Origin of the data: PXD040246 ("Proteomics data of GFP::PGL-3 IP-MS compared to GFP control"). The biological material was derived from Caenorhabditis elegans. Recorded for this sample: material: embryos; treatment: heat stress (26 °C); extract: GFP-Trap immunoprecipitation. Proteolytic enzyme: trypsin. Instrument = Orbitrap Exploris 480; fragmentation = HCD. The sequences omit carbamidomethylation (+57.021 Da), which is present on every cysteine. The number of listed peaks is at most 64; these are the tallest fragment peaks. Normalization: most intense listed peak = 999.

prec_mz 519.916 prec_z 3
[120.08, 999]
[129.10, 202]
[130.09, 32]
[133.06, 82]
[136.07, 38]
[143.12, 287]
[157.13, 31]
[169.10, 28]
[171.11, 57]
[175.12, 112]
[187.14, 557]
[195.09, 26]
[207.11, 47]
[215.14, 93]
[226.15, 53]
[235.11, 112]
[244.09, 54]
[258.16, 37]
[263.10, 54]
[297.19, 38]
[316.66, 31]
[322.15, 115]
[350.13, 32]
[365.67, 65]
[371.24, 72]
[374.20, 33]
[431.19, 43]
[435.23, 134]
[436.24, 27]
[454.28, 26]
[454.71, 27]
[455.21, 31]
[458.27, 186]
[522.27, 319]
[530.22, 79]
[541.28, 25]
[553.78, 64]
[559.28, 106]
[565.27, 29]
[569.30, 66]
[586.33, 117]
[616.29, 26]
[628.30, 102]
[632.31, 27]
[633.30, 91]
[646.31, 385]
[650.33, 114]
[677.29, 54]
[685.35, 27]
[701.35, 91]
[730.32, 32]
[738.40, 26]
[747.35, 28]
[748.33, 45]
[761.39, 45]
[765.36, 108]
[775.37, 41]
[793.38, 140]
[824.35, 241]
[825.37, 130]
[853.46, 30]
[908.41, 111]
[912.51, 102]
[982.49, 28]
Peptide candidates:
1. KPAFDSFDQSIM[Oxidation]R: confident
Mods: oxidation on M12
Calculated mass: 1556.7293 Da
Explained intensity: 61%
Protein match: Heat shock protein 110 (hsp-110, Q05036)
Residues: 655-667
Explained peaks:
  120.08 imm. F
  169.10 internal PA
  175.12 y1
  207.11 internal SF-CO
  226.15 b2
  235.11 internal SF
  244.09 internal DQ
  258.16 y2-CH4SO
  263.10 internal FD
  297.19 b3
  316.66 y5-H2O²⁺
  322.15 y2
  350.13 internal FDS
  371.24 y3-CH4SO
  431.19 internal PAFD
  435.23 y3
  454.71 b8²⁺
  458.27 y4-CH4SO
  522.27 y4
  541.28 b5-H2O
  559.28 b5
  586.33 y5-CH4SO
  628.30 b6-H2O
  632.31 y5-H2O
  633.30 y5-NH3
  646.31 b6
  650.33 y5
  701.35 y6-CH4SO
  747.35 y6-H2O
  748.33 y6-NH3
  765.36 y6
  775.37 b7-H2O
  793.38 b7
  908.41 b8